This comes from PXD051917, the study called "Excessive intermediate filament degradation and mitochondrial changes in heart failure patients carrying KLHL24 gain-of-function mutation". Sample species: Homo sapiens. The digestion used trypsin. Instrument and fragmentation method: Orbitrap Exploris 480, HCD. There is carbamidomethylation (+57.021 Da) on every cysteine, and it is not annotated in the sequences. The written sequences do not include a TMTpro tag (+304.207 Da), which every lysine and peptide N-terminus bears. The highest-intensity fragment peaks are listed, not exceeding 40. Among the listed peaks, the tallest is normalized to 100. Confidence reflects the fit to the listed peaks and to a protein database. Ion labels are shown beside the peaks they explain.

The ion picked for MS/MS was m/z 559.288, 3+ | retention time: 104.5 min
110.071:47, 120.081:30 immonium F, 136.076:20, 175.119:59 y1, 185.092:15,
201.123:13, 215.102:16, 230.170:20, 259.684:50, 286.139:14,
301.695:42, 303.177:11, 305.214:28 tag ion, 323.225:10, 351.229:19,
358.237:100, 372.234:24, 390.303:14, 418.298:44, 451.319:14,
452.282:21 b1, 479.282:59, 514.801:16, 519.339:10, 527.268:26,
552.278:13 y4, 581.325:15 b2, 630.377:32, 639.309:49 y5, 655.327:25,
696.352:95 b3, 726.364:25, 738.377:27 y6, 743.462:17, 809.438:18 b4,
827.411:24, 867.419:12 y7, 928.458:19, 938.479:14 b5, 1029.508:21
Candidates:
1) FEDLEVSTFER, 99%
Modified residues: only the fixed ones | Elemental formula: C69[13C]7H115N15[15N]2O25 | Intensity explained: 34% | Bonds covered: 8 of 10 | Protein: 3-ketodihydrosphingosine reductase (KDSR, Q06136) | Location: 130-140 | Species: Homo sapiens